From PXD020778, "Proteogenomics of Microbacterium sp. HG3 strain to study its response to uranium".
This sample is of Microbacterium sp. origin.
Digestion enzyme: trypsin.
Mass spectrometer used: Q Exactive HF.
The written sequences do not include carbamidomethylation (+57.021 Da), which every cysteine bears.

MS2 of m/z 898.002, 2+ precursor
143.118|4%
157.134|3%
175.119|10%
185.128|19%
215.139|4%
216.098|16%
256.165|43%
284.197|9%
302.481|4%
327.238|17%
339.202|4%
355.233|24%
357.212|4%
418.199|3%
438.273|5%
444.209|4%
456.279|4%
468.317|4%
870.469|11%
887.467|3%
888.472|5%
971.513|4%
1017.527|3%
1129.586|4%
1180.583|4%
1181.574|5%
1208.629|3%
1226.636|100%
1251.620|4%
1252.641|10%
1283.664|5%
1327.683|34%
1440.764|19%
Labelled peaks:
ion	m/z
y1	175.119
y3	418.199
y7	870.469
y8	971.513
y10	1129.586
y11	1226.636
y12	1327.683
y13	1440.764
b2	185.128
b3	256.165
b4	355.233
b5	468.317
y11-H2O	1208.629
a2	157.134
a4	327.238
internal-IT	215.139
internal-LAV	284.197
Peptide matches:
* ALAVITPGTTPELIQDR	0.99
Chemical formula: C79H135N21O26
Monoisotopic mass: 1793.9887 Da
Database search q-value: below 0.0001
Measured neutral mass: 1793.989 Da